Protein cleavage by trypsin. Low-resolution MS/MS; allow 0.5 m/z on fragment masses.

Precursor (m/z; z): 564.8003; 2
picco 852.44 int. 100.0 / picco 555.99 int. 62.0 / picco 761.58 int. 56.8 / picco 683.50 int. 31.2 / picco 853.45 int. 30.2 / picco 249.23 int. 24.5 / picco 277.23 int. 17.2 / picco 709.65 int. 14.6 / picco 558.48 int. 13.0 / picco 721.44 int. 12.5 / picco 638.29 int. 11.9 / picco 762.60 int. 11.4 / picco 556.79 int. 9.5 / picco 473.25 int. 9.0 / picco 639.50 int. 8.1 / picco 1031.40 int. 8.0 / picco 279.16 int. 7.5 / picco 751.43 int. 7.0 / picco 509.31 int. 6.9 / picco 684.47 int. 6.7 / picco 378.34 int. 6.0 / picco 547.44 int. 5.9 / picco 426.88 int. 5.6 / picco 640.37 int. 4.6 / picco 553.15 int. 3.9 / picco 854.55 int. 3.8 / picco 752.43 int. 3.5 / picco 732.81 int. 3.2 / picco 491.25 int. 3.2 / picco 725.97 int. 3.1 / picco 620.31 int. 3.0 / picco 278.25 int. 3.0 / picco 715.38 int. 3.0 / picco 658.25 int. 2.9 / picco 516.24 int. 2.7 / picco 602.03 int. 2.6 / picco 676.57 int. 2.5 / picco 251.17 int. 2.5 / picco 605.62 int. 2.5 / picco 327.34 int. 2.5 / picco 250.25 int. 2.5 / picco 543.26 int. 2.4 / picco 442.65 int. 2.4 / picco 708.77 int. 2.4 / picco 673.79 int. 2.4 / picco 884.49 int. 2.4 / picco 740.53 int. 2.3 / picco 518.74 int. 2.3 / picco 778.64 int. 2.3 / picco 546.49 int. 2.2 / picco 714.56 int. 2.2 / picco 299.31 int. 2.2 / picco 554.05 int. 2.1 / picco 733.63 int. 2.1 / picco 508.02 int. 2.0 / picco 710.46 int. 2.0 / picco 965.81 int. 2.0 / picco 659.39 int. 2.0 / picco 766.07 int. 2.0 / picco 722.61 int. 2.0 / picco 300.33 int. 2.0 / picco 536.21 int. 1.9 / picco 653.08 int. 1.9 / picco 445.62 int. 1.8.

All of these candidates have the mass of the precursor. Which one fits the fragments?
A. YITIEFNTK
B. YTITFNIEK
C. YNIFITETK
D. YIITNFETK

Choice A (YITIEFNTK). Tally of matched b and y ions: 10 for A, 5 for B, 3 for C and 8 for D.

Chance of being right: 0.99
Explained peaks: 852.44 y7, 555.99 parent-H2O(2+), 853.45 y7 13C, 249.23 a2, 277.23 b2, 638.29 y5, 473.25 b4-H2O, 751.43 y6, 509.31 y4, 378.34 b3, 752.43 y6 13C